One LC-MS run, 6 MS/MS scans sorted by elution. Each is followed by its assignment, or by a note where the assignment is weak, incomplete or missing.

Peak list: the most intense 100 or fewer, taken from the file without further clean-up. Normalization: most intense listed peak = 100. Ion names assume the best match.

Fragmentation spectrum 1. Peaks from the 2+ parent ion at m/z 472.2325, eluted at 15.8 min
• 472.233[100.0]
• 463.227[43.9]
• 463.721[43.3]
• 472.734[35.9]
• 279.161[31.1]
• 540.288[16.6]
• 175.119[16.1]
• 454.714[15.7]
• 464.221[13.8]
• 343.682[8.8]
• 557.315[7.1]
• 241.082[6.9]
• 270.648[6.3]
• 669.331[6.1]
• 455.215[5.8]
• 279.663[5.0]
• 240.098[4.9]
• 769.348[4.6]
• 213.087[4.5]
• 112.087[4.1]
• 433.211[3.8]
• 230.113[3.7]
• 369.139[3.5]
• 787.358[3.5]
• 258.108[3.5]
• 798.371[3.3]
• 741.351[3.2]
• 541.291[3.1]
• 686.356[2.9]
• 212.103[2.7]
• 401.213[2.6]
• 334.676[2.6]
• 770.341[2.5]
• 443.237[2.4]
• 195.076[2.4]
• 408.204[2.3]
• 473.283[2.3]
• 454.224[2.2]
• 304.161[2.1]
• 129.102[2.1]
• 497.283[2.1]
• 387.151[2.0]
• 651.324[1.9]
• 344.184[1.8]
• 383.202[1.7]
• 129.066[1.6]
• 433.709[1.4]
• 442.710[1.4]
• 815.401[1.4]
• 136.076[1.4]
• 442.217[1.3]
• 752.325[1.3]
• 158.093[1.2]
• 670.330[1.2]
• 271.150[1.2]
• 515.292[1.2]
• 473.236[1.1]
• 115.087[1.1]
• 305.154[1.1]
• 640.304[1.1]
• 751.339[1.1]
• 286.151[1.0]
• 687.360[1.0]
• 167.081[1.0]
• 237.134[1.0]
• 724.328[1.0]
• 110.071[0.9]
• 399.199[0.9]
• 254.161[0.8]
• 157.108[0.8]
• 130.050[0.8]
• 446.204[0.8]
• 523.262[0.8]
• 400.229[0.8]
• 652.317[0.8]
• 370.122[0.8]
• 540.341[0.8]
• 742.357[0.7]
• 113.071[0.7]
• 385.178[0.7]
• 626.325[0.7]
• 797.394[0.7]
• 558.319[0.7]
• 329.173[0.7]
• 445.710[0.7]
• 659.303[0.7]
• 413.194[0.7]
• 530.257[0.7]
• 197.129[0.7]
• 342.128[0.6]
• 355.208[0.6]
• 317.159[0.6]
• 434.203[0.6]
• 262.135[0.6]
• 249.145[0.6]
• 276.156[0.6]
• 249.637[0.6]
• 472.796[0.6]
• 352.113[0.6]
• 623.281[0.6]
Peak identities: {"175.119": "y1", "304.161": "y2", "557.315": "y4", "279.161": "y4^2", "686.356": "y5", "343.682": "y5^2", "815.401": "y6", "408.204": "y6^2", "258.108": "b2", "387.151": "b3", "640.304": "b5", "769.348": "b6", "385.178": "b6^2", "157.108": "y1-H2O", "158.093": "y1-NH3", "286.151": "y2-H2O", "443.237": "y3-NH3", "540.288": "y4-NH3", "270.648": "y4-NH3^2", "669.331": "y5-NH3", "334.676": "y5-H2O^2", "797.394": "y6-H2O", "798.371": "y6-NH3", "399.199": "y6-H2O^2", "240.098": "b2-H2O", "241.082": "b2-NH3", "369.139": "b3-H2O", "370.122": "b3-NH3", "623.281": "b5-NH3", "751.339": "b6-H2O", "752.325": "b6-NH3", "230.113": "a2", "741.351": "a6", "463.227": "precursor-H2O^2", "463.721": "precursor-NH3^2", "472.233": "precursor^2", "254.161": "int(PR)", "383.202": "int(EPR)", "112.087": "imm(R-NH3)", "271.150": "y4-NH3^2 isotope", "279.663": "y4^2 isotope", "344.184": "y5^2 isotope", "464.221": "precursor-NH3^2 isotope", "472.734": "precursor^2 isotope", "473.236": "precursor^2 2nd isotope", "541.291": "y4-NH3 isotope", "558.319": "y4 isotope", "670.330": "y5-NH3 isotope", "687.360": "y5 isotope", "742.357": "a6 isotope"}
Matches:
1. QEEPRER (98%)
Bonds covered: 5 of 6

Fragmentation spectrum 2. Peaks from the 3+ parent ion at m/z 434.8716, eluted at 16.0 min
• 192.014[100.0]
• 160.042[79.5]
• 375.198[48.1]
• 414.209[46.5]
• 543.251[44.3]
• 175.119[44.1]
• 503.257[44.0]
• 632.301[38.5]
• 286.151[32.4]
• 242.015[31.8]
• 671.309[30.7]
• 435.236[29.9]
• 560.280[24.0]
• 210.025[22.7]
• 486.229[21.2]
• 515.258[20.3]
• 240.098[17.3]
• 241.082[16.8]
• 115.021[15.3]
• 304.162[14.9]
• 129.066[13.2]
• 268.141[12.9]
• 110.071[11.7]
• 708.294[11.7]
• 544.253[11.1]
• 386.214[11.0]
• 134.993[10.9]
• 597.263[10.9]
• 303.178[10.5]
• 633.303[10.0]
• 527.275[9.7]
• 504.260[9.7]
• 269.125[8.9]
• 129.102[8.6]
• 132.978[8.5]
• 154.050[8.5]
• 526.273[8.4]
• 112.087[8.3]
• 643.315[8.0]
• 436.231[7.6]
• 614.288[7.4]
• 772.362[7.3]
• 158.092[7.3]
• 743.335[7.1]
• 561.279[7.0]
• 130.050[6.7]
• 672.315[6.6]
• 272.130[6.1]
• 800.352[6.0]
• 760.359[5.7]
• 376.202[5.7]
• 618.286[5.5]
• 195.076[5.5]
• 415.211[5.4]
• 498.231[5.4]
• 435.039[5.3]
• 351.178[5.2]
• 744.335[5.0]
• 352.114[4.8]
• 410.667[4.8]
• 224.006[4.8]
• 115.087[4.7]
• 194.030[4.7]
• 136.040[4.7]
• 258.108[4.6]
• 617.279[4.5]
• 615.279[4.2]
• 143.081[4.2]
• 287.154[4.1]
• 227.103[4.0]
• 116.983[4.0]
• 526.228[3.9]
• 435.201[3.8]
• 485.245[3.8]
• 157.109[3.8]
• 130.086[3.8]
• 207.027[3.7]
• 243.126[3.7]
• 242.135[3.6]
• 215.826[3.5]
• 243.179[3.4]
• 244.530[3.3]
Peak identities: {"175.119": "y1", "304.162": "y2", "375.198": "y3", "503.257": "y4", "632.301": "y5", "760.359": "y6", "286.151": "b2", "414.209": "b3", "543.251": "b4", "272.130": "b4^2", "671.309": "b5", "800.352": "b6", "157.109": "y1-H2O", "158.092": "y1-NH3", "485.245": "y4-H2O", "486.229": "y4-NH3", "243.126": "y4-H2O^2", "614.288": "y5-H2O", "615.279": "y5-NH3", "743.335": "y6-NH3", "268.141": "b2-H2O", "269.125": "b2-NH3", "526.228": "b4-NH3", "386.214": "a3", "515.258": "a4", "643.315": "a5", "772.362": "a6", "240.098": "int(EQ-H2O)", "258.108": "int(EQ)", "112.087": "imm(R-NH3)", "287.154": "b2 isotope", "376.202": "y3 isotope", "415.211": "b3 isotope", "504.260": "y4 isotope", "544.253": "b4 isotope", "633.303": "y5 isotope", "672.315": "b5 isotope", "744.335": "y6-NH3 isotope"}
Matches:
1. REQEQEQAER (99%)
Bonds covered: 8 of 9 | From protein: Cupin type-1 domain-containing protein (LOC100813415, I1LHP6) | Species: Glycine max

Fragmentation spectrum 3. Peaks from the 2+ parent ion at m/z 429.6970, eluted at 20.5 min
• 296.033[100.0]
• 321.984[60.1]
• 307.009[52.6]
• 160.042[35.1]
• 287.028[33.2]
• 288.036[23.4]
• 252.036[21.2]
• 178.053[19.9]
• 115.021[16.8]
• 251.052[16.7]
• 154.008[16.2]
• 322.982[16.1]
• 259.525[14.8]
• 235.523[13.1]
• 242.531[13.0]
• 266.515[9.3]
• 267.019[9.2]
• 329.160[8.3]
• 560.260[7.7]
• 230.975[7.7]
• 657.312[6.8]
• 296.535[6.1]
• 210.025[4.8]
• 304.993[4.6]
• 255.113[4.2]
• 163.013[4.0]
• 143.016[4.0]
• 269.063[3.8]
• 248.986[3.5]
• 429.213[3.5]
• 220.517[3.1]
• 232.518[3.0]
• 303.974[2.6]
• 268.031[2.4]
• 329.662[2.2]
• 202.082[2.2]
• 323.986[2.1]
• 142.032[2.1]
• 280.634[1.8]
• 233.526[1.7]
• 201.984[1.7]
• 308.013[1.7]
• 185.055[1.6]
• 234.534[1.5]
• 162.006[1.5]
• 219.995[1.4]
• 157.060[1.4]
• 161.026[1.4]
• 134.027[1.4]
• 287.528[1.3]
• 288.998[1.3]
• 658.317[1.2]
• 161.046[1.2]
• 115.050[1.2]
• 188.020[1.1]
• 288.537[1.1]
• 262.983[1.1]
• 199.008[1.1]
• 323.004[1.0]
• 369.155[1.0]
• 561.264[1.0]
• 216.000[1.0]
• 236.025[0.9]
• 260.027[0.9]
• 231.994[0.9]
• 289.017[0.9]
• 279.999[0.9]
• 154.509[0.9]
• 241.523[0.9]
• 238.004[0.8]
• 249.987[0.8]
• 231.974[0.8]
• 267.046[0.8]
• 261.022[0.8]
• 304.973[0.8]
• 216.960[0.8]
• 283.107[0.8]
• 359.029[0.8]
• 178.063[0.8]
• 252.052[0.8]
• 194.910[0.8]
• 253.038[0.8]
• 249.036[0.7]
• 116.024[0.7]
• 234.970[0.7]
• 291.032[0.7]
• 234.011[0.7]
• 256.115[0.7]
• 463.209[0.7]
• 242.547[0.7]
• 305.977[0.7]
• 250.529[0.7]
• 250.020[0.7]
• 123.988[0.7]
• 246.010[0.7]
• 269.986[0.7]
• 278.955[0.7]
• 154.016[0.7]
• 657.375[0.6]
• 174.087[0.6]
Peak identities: {"463.209": "y3", "560.260": "y4", "280.634": "y4^2", "657.312": "y5", "329.160": "y5^2", "202.082": "b2", "185.055": "b2-NH3", "174.087": "a2", "329.662": "y5^2 isotope", "561.264": "y4 isotope", "658.317": "y5 isotope"}
Matches:
1. SNPPQC(cam)R (75%)

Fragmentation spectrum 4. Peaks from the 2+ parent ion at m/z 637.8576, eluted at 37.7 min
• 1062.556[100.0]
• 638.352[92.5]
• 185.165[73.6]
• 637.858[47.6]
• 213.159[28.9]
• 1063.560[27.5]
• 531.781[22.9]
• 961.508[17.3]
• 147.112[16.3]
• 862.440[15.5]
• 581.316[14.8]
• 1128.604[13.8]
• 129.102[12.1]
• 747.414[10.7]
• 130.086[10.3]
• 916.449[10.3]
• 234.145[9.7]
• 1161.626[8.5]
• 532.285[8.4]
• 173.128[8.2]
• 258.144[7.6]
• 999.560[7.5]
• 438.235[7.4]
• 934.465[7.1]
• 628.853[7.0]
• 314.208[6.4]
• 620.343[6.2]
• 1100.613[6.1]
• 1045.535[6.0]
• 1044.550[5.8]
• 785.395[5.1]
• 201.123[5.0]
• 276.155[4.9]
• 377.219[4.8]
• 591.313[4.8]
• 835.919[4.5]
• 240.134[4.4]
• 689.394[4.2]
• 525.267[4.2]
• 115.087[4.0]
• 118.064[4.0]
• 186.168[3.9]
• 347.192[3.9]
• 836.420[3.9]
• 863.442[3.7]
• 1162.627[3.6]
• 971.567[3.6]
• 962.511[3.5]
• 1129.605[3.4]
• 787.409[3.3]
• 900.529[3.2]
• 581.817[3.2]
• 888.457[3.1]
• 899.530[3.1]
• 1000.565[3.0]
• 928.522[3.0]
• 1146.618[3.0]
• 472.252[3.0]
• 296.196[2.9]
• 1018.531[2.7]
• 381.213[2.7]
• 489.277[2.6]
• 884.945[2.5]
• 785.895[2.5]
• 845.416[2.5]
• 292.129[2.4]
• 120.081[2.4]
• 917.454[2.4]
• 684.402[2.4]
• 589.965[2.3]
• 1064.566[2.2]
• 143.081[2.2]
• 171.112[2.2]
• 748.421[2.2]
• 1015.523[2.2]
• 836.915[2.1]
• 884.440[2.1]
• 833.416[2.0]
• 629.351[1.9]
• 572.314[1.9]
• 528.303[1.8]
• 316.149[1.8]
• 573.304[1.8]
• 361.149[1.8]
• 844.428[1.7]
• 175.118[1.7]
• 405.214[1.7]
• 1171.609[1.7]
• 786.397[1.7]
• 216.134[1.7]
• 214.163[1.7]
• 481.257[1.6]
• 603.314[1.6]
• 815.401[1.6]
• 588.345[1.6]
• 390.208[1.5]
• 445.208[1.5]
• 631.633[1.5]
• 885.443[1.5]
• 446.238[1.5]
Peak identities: {"147.112": "y1", "276.155": "y2", "347.192": "y3", "591.313": "y5", "747.414": "y6", "862.440": "y7", "961.508": "y8", "481.257": "y8^2", "1062.556": "y9", "531.781": "y9^2", "1161.626": "y10", "581.316": "y10^2", "213.159": "b2", "314.208": "b3", "528.303": "b5", "684.402": "b6", "928.522": "b8", "999.560": "b9", "1128.604": "b10", "129.102": "y1-H2O", "130.086": "y1-NH3", "258.144": "y2-H2O", "573.304": "y5-H2O", "844.428": "y7-H2O", "845.416": "y7-NH3", "472.252": "y8-H2O^2", "1044.550": "y9-H2O", "1045.535": "y9-NH3", "572.314": "y10-H2O^2", "296.196": "b3-H2O", "185.165": "a2", "900.529": "a8", "971.567": "a9", "1100.613": "a10", "628.853": "precursor-H2O^2", "637.858": "precursor^2", "173.128": "int(VT-CO)", "201.123": "int(VT)", "316.149": "int(TVD)", "445.208": "int(PFAE)", "120.081": "imm(F)", "186.168": "a2 isotope", "214.163": "b2 isotope", "532.285": "y9^2 isotope", "581.817": "y10^2 isotope", "629.351": "precursor-H2O^2 isotope", "748.421": "y6 isotope", "863.442": "y7 isotope", "962.511": "y8 isotope", "1000.565": "b9 isotope", "1063.560": "y9 isotope", "1064.566": "y9 2nd isotope", "1129.605": "b10 isotope", "1162.627": "y10 isotope"}
Matches:
1. LVTVDRPFAEK (99%)
Bonds covered: 9 of 10

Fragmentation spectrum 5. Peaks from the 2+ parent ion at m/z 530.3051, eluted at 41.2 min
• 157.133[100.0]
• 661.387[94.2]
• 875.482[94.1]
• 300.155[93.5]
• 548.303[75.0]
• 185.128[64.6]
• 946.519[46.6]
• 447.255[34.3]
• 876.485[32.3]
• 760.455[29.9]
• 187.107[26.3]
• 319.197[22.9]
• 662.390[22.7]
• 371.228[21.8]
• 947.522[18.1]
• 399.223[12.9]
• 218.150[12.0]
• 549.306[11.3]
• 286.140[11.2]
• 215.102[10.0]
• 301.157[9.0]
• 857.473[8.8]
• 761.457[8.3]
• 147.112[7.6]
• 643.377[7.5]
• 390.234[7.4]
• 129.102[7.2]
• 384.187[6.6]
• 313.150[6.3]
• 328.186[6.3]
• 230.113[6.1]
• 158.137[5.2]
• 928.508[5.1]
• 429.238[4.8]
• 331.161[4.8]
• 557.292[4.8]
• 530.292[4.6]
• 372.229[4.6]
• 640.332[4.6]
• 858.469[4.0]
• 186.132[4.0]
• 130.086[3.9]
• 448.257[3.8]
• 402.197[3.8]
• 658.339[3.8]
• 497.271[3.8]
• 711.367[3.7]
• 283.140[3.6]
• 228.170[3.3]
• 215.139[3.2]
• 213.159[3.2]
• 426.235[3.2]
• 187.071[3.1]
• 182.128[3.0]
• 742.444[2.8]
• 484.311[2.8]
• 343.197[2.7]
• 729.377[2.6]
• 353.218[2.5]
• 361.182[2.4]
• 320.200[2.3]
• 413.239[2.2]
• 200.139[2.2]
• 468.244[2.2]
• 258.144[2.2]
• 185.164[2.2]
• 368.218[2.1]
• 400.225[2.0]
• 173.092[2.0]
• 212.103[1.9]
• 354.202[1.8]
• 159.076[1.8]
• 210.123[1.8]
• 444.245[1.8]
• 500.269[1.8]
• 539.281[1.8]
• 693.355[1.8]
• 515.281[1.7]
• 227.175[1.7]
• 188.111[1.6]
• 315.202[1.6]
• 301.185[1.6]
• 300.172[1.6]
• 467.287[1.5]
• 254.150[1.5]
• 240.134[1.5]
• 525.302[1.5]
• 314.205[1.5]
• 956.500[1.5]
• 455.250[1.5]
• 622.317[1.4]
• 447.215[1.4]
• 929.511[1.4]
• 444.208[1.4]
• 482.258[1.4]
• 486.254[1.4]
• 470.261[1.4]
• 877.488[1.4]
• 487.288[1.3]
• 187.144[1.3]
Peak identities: {"147.112": "y1", "218.150": "y2", "319.197": "y3", "390.234": "y4", "447.255": "y5", "548.303": "y6", "661.387": "y7", "760.455": "y8", "875.482": "y9", "946.519": "y10", "185.128": "b2", "300.155": "b3", "399.223": "b4", "129.102": "y1-H2O", "130.086": "y1-NH3", "200.139": "y2-H2O", "301.185": "y3-H2O", "643.377": "y7-H2O", "742.444": "y8-H2O", "857.473": "y9-H2O", "928.508": "y10-H2O", "157.133": "a2", "371.228": "a4", "159.076": "int(TG)", "173.092": "int(AT)", "185.164": "int(VL-CO)", "187.071": "int(AD)", "187.107": "int(DV-CO)", "187.144": "int(LT-CO)", "212.103": "int(TGA-H2O)", "213.159": "int(VL)", "215.102": "int(DV)", "215.139": "int(LT)", "230.113": "int(TGA)", "286.140": "int(ADV)", "314.205": "int(VLT)", "328.186": "int(DVL)", "331.161": "int(TGAT)", "343.197": "int(LTGA)", "158.137": "a2 isotope", "186.132": "b2 isotope", "188.111": "int(DV-CO) isotope", "301.157": "b3 isotope", "320.200": "y3 isotope", "372.229": "a4 isotope", "400.225": "b4 isotope", "448.257": "y5 isotope", "549.306": "y6 isotope", "662.390": "y7 isotope", "761.457": "y8 isotope", "858.469": "y9-H2O isotope", "876.485": "y9 isotope", "877.488": "y9 2nd isotope", "929.511": "y10-H2O isotope", "947.522": "y10 isotope"}
Matches:
1. LADVLTGATAK (99%)
Bonds covered: 10 of 10 | From protein: Seed maturation protein PM24 (PM24, Q9SEL0) | Species: Glycine max

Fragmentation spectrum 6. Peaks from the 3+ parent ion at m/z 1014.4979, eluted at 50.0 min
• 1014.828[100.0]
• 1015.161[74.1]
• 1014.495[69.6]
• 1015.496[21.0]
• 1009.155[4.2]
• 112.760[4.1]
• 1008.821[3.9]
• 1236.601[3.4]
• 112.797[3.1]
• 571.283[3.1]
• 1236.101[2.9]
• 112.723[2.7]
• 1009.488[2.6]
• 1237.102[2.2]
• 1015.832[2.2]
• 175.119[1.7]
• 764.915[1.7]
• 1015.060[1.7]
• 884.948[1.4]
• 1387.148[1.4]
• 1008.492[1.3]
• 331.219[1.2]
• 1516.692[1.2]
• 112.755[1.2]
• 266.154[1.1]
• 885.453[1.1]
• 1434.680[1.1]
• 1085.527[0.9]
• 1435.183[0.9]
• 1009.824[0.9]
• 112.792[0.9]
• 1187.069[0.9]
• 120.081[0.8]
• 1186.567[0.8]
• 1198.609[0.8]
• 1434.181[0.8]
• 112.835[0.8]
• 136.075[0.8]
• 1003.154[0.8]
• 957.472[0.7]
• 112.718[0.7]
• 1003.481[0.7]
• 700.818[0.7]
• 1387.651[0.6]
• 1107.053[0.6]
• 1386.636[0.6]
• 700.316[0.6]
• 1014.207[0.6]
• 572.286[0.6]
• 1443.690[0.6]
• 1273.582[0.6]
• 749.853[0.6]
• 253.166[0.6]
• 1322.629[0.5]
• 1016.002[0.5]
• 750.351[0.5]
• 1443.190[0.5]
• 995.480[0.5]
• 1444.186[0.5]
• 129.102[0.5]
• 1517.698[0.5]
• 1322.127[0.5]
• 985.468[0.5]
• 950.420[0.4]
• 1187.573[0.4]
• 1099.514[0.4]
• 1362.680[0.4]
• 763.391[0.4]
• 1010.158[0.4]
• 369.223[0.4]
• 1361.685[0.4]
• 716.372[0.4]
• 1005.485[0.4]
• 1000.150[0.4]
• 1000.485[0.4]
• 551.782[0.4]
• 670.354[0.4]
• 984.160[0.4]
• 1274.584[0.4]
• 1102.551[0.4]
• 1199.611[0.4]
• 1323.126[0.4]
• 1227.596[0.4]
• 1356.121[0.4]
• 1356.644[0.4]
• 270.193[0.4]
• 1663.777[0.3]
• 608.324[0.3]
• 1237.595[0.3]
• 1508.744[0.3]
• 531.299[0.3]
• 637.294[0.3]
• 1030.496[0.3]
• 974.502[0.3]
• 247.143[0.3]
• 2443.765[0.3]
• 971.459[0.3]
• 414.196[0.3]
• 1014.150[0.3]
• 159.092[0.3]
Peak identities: {"175.119": "y1", "331.219": "y2", "531.299": "y4", "266.154": "y4^2", "974.502": "y8", "1102.551": "y9", "551.782": "y9^2", "608.324": "y10^2", "763.391": "y12^2", "884.948": "y15^2", "1186.567": "y20^2", "1236.101": "y21^2", "1322.127": "y23^2", "1386.636": "y24^2", "270.193": "b2", "571.283": "b5", "670.354": "b6", "1030.496": "b9", "1273.582": "b11", "637.294": "b11^2", "1516.692": "b14", "1663.777": "b15", "1356.121": "b24^2", "1434.181": "b25^2", "957.472": "y8-NH3", "1085.527": "y9-NH3", "1198.609": "y10-NH3", "1361.685": "y11-NH3", "1508.744": "y12-NH3", "1227.596": "y21-NH3^2", "253.166": "b2-NH3", "700.316": "b13-H2O^2", "700.818": "b13-NH3^2", "749.853": "b14-H2O^2", "1008.492": "precursor-H2O^3", "1008.821": "precursor-NH3^3", "1014.495": "precursor^3", "247.143": "int(VF)", "414.196": "int(LNEG)", "120.081": "imm(F)", "136.075": "imm(Y)", "572.286": "b5 isotope", "750.351": "b14-H2O^2 isotope", "885.453": "y15^2 isotope", "1009.155": "precursor-NH3^3 isotope", "1009.488": "precursor-NH3^3 2nd isotope", "1009.824": "precursor-NH3^3 3rd isotope", "1014.828": "precursor^3 isotope", "1015.161": "precursor^3 2nd isotope", "1015.496": "precursor^3 3rd isotope", "1187.069": "y20^2 isotope", "1187.573": "y20^2 2nd isotope", "1199.611": "y10-NH3 isotope", "1236.601": "y21^2 isotope", "1237.102": "y21^2 2nd isotope", "1237.595": "y21^2 3rd isotope", "1274.584": "b11 isotope", "1322.629": "y23^2 isotope", "1323.126": "y23^2 2nd isotope", "1362.680": "y11-NH3 isotope", "1387.148": "y24^2 isotope", "1387.651": "y24^2 2nd isotope", "1434.680": "b25^2 isotope", "1435.183": "b25^2 2nd isotope", "1517.698": "b14 isotope"}
Matches:
1. LREGDVC(cam)SLNEGSVFYIQSNLEAERR (99%)
Bonds covered: 14 of 25 | From protein: Cupin type-1 domain-containing protein (LOC100813415, I1LHP6) | Species: Glycine max

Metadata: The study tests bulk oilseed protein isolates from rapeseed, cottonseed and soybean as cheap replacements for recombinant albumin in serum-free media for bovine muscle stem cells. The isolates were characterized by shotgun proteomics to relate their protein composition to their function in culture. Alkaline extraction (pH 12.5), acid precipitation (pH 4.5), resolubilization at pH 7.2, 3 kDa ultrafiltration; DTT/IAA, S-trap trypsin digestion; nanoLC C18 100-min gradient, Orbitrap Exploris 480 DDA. Protease: trypsin. Setup: Orbitrap Exploris 480, HCD.